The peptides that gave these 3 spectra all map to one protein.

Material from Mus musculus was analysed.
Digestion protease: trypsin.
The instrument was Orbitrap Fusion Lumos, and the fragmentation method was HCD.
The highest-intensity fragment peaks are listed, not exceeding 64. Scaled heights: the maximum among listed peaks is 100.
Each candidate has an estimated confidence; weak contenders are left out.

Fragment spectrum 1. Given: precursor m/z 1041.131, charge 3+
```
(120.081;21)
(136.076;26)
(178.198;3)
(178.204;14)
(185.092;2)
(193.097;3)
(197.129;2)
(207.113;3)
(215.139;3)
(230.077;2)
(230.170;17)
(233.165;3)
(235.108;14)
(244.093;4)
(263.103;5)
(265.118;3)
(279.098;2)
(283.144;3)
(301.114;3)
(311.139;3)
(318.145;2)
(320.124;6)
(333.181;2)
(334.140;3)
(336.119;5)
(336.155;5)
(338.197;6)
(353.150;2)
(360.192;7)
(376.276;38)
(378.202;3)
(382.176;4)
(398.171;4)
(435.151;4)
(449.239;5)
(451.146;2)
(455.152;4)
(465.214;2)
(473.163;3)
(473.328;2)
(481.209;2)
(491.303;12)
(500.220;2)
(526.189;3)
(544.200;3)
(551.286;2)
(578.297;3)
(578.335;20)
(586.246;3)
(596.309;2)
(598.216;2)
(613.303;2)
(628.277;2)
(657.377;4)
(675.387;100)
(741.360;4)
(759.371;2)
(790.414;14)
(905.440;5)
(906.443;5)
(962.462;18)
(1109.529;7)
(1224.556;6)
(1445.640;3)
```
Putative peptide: LTYAYFIGGDAGDAFDGYDFGDDPSDK(+229.16)
ID confidence: 0.95
Close rivals: none close
Identified fragments:
- y_4, 675.39
- y_1, 376.28
- imm. Y, 136.08
- imm. F, 120.08
- y_3, 578.34
- y_7, 962.46
- cleaved tag, 230.17
- y_5, 790.41
- int. YA, 235.11
- y_2, 491.30
- b_3-H2O, 360.19
- y_8, 1109.53
- y_4(2+), 338.20
- y_9, 1224.56
- int. FDG, 320.12
- int. TYA, 336.16
- int. FD, 263.10
- y_6 isotope, 906.44
- y_6, 905.44
- b_4, 449.24
- int. DGY, 336.12
- b_6-H2O, 741.36
- int. GDA, 244.09
- y_4-H2O, 657.38
- int. DFGD, 435.15
- int. YAY, 398.17
- int. AYF, 382.18
- int. YF, 311.14
- int. YA-CO, 207.11
- int. TY, 265.12
- int. GGDA, 301.11
- b_2, 215.14
- int. DAF, 334.14
- b_3, 378.20
- int. YF-CO, 283.14
- int. YD, 279.10
- int. DGYD, 451.15
- b_6, 759.37
- int. TYA-H2O, 318.15
- b_2-H2O, 197.13
- int. PS, 185.09
- int. GGD, 230.08

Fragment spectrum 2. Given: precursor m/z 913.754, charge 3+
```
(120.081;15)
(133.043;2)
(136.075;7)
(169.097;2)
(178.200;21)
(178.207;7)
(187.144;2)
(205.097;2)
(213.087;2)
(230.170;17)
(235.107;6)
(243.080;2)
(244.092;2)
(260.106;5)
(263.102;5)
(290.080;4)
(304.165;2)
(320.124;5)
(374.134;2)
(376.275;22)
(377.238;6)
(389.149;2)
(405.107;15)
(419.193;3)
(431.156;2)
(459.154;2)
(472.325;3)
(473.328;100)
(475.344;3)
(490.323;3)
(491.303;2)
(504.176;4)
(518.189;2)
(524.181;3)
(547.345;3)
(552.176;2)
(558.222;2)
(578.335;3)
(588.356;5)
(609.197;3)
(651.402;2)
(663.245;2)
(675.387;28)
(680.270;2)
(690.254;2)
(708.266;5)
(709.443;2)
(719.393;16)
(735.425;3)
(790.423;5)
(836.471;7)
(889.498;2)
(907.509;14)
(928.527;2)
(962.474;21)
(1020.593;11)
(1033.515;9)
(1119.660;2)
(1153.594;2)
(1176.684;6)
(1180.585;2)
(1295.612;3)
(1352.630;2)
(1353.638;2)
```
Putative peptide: (+229.16)-FIGGDAGDAFDGYDFGDDPSDK(+229.16)
ID confidence: 0.99
Close rivals: none close
Identified fragments:
- y_4, 675.39
- y_1, 376.28
- b_8, 962.47
- cleaved tag, 230.17
- b_5, 719.39
- imm. F, 120.08
- b_9, 1033.52
- imm. Y, 136.08
- b_1, 377.24
- b_6, 790.42
- int. FDG, 320.12
- b_2, 490.32
- b_3, 547.35
- y_3, 578.34
- b_11, 1295.61
- y_2, 491.30
- b_12 isotope, 1353.64
- int. GDA, 244.09
- b_10, 1180.59
- b_12, 1352.63

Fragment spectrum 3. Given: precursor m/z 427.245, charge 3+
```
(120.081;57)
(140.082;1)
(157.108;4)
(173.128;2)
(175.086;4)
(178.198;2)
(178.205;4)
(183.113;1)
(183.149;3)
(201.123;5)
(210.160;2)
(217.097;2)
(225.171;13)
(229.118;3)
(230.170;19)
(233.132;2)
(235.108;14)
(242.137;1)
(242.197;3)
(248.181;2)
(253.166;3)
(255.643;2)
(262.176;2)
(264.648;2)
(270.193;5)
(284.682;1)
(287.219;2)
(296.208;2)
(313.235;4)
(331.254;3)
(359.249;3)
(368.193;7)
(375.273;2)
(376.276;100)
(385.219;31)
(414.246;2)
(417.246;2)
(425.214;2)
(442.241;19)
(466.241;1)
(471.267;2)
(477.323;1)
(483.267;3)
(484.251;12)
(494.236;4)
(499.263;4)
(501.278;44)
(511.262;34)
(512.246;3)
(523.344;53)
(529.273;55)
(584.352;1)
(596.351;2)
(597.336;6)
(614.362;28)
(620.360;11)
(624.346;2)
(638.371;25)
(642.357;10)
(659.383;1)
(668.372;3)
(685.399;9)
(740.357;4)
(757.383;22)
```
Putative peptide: RIDGSLDFK(+229.16)
ID confidence: 0.99
Close rivals: none close
Identified fragments:
- y_1, 376.28
- imm. F, 120.08
- b_5, 529.27
- y_2, 523.34
- a_5, 501.28
- b_5-H2O, 511.26
- b_3, 385.22
- a_6, 614.36
- y_3, 638.37
- b_7, 757.38
- b_4, 442.24
- cleaved tag, 230.17
- y_3-H2O, 620.36
- b_6, 642.36
- b_3-NH3, 368.19
- b_2, 270.19
- int. SL, 201.12
- b_7-NH3, 740.36
- b_5-NH3, 512.25
- int. ID, 229.12
- a_2, 242.20
- y_1-NH3, 359.25
- b_2-NH3, 253.17
- b_4-NH3, 425.21
- a_4, 414.25
- y_2(2+), 262.18
- int. SL-CO, 173.13
- b_6-H2O, 624.35
- int. SL-H2O, 183.11

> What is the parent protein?
Fibrinogen gamma chain (Fgg, Q8VCM7).

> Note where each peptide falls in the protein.
RIDGSLDFK (222-230), LTYAYFIGGDAGDAFDGYDFGDDPSDK (301-327), FIGGDAGDAFDGYDFGDDPSDK (306-327).

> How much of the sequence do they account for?
Of 436 residues, they cover 36 (8%).